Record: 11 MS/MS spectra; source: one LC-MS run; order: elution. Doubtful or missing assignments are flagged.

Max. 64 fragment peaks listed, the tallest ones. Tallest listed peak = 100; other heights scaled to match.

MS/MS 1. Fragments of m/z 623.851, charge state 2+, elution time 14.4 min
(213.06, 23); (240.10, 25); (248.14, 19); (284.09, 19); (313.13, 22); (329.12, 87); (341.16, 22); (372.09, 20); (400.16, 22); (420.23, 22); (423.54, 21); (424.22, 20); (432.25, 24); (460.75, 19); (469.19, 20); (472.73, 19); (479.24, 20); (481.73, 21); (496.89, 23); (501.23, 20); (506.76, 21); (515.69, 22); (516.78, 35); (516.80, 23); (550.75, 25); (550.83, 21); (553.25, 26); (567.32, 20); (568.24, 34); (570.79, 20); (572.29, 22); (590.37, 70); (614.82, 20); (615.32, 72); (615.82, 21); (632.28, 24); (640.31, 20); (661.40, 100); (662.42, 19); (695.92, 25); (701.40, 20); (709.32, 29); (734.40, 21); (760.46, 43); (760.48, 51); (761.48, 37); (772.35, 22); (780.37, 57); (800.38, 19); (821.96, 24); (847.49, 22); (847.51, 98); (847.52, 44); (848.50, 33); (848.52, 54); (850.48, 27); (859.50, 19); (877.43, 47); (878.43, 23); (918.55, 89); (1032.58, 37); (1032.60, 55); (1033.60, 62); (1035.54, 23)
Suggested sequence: DVNASVATIKTK
Posterior probability: 99%
Intensity explained: 39%
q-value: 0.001
Annotation: 661.40 y6, 847.51 y8, 918.55 y9, 329.12 b3, 615.32 prec-H2O++, 590.37 y5, 1032.60 y10, 760.48 y7, 516.78 y10++, 568.24 b6-H2O, 400.16 b4, 424.22 y8++, 469.19 b5-H2O, 640.31 b7-NH3, 248.14 y2, 662.42 y6 isotope

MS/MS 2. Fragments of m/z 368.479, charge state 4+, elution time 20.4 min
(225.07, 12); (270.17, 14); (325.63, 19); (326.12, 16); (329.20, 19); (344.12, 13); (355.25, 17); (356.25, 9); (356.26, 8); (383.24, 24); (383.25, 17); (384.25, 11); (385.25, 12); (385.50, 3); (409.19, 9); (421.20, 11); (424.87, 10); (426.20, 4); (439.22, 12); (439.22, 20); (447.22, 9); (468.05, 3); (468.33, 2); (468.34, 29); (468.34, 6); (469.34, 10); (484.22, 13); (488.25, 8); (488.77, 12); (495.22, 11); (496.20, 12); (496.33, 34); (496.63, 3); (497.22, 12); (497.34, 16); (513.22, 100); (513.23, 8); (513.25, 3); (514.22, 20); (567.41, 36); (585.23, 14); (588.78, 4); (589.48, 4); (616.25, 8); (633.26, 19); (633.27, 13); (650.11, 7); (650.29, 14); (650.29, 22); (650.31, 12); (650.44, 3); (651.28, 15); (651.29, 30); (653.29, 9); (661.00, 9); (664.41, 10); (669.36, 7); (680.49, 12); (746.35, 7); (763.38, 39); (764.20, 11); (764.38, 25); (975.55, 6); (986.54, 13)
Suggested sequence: RIILVLIHSHNR
Posterior probability: 99%
Intensity explained: 46%
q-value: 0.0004
Annotation: 513.22 y4, 763.38 y6, 567.41 a5, 496.33 b4, 468.34 a4, 383.24 b3, 650.29 y5, 633.26 y5-NH3, 325.63 y5++, 355.25 a3 or b6++, 270.17 b2, 439.22 y7++ or y11+++, 488.77 y8++, 764.20 y6 isotope, 495.22 y4-H2O, 409.19 y3-NH3, 746.35 y6-NH3, 975.55 y8, 426.20 y3

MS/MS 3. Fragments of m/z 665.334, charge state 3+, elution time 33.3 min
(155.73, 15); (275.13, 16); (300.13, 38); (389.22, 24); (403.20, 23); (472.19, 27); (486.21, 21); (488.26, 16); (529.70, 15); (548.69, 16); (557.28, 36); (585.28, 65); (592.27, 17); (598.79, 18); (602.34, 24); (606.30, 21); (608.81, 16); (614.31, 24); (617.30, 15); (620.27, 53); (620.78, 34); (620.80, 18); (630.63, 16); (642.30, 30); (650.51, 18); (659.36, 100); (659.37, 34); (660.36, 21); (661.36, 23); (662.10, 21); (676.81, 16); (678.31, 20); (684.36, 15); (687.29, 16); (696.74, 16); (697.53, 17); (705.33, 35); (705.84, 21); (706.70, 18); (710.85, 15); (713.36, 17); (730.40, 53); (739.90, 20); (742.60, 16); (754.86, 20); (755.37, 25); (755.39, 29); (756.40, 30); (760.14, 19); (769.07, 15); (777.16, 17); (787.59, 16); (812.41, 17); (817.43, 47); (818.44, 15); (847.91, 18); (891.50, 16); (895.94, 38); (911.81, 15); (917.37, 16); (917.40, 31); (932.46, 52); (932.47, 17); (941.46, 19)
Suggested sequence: LGEWVGLGSYDSAGNVK(+114.04)K
Posterior probability: 80%
Runners-up: LGEWVGLGSYDSAGNVKK(+114.04) (20%)
The peaks do not settle the modification site.
Annotation (first sequence): 659.36 y5, 585.28 b5, 620.27 y11++, 730.40 y6, 932.46 y8, 817.43 y7, 300.13 b3, 557.28 a5, 705.33 y13++, 642.30 b6, 755.39 b7, 602.34 y4, 389.22 y2, 614.31 a6, 486.21 b4, 754.86 y14++, 847.91 y15++, 812.41 b8, 592.27 y10++, 713.36 y6-NH3, 676.81 y12++, 488.26 y3, 818.44 y7 isotope

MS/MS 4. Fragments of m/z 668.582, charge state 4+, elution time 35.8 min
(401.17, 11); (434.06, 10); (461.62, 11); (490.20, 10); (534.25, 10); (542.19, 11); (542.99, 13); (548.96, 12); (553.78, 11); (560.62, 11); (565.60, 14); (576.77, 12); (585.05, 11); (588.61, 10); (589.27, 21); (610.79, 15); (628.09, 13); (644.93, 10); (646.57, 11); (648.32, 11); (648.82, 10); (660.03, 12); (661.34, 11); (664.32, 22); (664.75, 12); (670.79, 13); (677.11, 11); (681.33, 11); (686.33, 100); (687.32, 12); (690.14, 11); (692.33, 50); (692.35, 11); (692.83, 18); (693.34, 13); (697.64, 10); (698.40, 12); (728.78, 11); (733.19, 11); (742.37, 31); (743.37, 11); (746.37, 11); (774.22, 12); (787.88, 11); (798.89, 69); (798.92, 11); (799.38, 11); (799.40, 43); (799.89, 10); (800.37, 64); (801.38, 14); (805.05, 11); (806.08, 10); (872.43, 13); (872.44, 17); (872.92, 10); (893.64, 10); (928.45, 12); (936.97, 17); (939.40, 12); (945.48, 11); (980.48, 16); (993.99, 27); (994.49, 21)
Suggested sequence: DAVTRRSLSYAYVNFQNPVDAER
Posterior probability: 90%
Intensity explained: 40%
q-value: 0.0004
Annotation: 686.33 y6, 798.89 b14++, 800.37 y7, 692.33 b12++, 742.37 b13++, 589.27 y5, 872.44 b15++, 610.79 b11++, 801.38 y7 isotope, 928.45 y8, 687.32 y6 isotope, 681.33 b6-H2O, 644.93 y11++, 490.20 y4

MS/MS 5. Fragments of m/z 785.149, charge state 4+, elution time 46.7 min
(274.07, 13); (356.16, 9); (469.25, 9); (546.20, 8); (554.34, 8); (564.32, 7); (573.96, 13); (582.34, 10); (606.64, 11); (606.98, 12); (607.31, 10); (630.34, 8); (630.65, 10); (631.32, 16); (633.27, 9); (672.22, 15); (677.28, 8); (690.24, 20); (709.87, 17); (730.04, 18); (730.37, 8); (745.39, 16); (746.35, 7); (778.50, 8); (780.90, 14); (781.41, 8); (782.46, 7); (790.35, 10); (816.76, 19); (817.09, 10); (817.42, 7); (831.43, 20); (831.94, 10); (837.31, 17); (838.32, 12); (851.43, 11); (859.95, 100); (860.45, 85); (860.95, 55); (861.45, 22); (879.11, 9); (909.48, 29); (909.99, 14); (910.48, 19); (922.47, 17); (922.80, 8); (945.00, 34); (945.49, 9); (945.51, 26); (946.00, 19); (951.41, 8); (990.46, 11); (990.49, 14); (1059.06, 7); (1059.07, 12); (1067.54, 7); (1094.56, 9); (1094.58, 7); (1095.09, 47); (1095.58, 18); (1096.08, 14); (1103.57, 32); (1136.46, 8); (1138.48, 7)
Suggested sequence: SGETEDAFIADLAVGTAAGQIKTGSLSRTDR
Posterior probability: 90%
Intensity explained: 37%
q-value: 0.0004
Annotation: 859.95 y17++, 945.00 y19++, 1103.57 y10-NH3, 909.48 y18++, 690.24 b7, 831.43 y16++, 730.04 b15-H2O++ or y22+++, 837.31 b8, 745.39 y14++, 672.22 b7-H2O, 274.07 b3, 573.96 y17+++, 606.98 y18+++, 1059.07 y21++, 630.65 y19+++, 1094.56 y22++, 879.11 y26+++, 1136.46 b11, 817.42 y7-NH3

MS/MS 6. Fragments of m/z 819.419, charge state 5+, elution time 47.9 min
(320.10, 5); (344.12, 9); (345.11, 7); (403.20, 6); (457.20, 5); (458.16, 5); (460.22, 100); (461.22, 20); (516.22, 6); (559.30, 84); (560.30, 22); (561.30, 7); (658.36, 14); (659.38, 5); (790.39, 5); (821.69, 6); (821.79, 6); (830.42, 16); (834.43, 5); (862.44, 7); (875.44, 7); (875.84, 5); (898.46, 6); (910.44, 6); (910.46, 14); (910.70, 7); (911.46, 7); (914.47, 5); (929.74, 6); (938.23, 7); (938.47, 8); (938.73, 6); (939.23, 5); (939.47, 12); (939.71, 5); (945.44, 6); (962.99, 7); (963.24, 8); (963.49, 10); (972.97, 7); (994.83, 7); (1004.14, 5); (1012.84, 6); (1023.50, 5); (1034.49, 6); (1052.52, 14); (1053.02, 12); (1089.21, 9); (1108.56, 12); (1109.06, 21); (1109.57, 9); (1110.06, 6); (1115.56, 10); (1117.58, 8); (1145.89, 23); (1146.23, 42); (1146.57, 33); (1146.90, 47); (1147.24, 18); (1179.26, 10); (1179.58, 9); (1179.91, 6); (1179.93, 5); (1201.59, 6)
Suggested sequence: DEVLPPSC(+57.02)RHRVAVEAGATGLWWKYVGLDGDVVGIDR
Posterior probability: 90%
Intensity explained: 50%
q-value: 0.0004
Annotation: 460.22 y4, 559.30 y5, 1146.23 b31+++, 560.30 y5 isotope, 1109.06 b21++, 461.22 y4 isotope, 830.42 y8, 658.36 y6, 939.47 y16++, 1179.26 b32+++, 1115.56 y11, 344.12 b3, 972.97 b18++, 945.44 y9, 403.20 y3, 1201.59 b22++, 898.46 b8, 1023.50 b19++, 457.20 b4, 659.38 y6 isotope

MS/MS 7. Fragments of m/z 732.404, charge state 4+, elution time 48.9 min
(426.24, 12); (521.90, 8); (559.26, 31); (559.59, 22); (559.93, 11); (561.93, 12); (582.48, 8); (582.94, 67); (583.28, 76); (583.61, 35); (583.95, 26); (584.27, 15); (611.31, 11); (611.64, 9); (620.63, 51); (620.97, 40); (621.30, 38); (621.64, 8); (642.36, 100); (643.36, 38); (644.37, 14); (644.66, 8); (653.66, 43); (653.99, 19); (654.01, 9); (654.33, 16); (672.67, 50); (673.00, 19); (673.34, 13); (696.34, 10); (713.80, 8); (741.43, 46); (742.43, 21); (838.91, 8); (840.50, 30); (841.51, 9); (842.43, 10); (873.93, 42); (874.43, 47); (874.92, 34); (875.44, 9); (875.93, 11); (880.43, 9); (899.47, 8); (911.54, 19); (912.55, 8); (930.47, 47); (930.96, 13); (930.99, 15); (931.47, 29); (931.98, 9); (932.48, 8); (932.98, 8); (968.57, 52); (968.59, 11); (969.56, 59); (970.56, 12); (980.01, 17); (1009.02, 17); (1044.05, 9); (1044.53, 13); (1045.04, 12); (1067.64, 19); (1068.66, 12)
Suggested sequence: M(+15.99)RVSEVYHGRLAM(+15.99)LAIVGAVVPDILGK
Posterior probability: 90%
Intensity explained: 45%
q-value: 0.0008
Annotation: 642.36 y6, 583.28 b15+++, 968.57 y10, 672.67 b18+++ or b11++, 930.47 b16++, 874.43 b15++, 741.43 y7, 620.97 b16+++, 643.36 y6 isotope, 840.50 y8, 742.43 y7 isotope, 1067.64 y11, 911.54 y9, 980.01 b17++, 1009.02 b18++, 1044.53 b19++, 1068.66 y11 isotope, 841.51 y8 isotope, 838.91 b14++, 912.55 y9 isotope

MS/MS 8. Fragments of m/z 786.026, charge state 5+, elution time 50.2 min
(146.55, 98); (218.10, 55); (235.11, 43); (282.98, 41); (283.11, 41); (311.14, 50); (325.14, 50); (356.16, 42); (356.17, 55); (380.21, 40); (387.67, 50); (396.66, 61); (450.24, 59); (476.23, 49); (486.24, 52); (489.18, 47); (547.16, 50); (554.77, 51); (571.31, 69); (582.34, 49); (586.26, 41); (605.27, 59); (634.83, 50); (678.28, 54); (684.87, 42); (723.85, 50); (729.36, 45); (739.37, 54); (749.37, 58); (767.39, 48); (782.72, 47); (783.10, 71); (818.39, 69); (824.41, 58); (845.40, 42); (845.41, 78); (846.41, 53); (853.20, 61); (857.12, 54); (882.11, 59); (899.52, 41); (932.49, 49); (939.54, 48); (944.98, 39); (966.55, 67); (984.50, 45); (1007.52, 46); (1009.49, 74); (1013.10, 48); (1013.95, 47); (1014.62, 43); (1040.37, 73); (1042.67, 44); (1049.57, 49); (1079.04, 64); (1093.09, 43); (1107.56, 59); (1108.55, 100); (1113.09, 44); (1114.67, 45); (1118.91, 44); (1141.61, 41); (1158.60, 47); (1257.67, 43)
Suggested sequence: VAPGAKVLYLGAASGTTVSHVSDIVGPTGIVYAVEFSHR
Posterior probability: 80%
Annotation: 845.41 y7, 1107.56 y9, 450.24 b9++, 846.41 y7 isotope, 325.14 b4, 782.72 prec-H2O^5, 899.52 b9

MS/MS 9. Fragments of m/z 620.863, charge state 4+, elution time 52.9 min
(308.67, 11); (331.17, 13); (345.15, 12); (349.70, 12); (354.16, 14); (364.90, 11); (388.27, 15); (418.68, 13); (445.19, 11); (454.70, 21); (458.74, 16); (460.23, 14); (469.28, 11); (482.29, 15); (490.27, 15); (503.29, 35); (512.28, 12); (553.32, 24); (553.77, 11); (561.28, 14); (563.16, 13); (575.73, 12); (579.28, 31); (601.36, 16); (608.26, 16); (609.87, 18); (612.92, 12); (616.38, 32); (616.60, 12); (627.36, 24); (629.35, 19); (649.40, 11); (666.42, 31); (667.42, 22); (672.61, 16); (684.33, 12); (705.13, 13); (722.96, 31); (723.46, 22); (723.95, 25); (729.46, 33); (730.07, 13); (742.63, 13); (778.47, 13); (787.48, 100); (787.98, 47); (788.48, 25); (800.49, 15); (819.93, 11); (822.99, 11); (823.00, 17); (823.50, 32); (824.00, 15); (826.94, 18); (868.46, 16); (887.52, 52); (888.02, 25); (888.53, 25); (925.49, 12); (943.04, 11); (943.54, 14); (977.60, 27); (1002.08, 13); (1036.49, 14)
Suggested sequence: TKTFTQEAELLLKFTIIDLKK
Posterior probability: 99%
Intensity explained: 43%
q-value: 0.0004
Annotation: 787.48 y13++, 887.52 y15++, 503.29 y4, 729.46 y6, 823.50 y14++, 616.38 y5, 579.28 b5, 666.42 y11++, 722.96 y12++, 977.60 y8, 609.87 y10++, 388.27 y3, 561.28 b5-H2O, 354.16 b6++, 1036.49 b9, 460.23 b4-H2O, 1002.08 y17++, 418.68 b7++, 331.17 b3, 575.73 b10++

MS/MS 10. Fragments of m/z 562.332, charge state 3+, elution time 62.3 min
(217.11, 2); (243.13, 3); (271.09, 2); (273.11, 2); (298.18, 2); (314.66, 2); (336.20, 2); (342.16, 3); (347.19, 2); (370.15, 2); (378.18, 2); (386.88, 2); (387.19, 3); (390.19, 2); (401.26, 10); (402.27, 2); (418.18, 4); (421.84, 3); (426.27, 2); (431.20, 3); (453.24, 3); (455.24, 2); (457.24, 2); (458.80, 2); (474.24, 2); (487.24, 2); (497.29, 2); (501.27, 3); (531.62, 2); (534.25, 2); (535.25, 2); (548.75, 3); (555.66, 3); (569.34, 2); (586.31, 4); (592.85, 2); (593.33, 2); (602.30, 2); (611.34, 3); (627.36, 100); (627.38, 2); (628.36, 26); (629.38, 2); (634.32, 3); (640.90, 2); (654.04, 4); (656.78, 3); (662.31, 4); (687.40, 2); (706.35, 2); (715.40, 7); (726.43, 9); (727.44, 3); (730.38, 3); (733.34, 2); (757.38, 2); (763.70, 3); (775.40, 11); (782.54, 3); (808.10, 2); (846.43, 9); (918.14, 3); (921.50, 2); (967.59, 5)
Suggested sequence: LAMLAFAGALVPELLR
Posterior probability: 90%
Intensity explained: 49%
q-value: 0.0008
Annotation: 627.36 y5, 775.40 b8, 401.26 y3, 726.43 y6, 846.43 b9, 967.59 y9, 727.44 y6 isotope, 593.33 y11++, 402.27 y3 isotope, 757.38 b8-H2O, 298.18 b3-H2O

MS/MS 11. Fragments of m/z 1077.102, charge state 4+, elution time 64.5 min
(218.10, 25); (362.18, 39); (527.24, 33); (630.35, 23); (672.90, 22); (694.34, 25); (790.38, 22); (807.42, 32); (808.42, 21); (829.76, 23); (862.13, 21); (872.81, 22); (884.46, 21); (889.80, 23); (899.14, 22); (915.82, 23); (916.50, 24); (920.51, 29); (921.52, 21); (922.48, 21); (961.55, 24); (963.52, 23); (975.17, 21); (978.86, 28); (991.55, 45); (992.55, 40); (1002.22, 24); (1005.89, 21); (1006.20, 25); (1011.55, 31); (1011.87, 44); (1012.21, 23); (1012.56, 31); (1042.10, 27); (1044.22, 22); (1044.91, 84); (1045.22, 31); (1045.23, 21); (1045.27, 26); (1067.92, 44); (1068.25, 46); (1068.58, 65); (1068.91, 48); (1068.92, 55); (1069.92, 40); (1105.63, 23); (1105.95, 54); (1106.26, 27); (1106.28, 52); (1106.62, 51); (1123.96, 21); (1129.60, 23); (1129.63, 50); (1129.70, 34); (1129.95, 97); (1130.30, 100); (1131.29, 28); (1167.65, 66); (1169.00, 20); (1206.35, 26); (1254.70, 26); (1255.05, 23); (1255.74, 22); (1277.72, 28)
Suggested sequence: QPEAEGKIRGTLLLSLAFM(+15.99)EALTIYGLVVALAIIFANPFV
Posterior probability: 90%
Intensity explained: 26%
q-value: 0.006
Annotation: 1167.65 b11, 1105.95 b31+++, 1129.63 b32+++, 1068.25 b30+++, 991.55 y9, 362.18 y3, 807.42 y7, 1011.55 b28+++, 920.51 y8, 1277.72 b36+++, 694.34 y6, 829.76 b23+++, 963.52 b18++, 790.38 y7-NH3, 921.52 y8 isotope, 808.42 y7 isotope

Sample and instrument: The sample comes from Euglena gracilis. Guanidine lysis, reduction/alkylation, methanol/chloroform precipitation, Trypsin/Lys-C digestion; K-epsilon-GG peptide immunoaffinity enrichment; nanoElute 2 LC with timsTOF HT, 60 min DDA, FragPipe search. Proteolytic enzyme: trypsin. Low-resolution MS/MS; allow 0.5 m/z on fragment masses.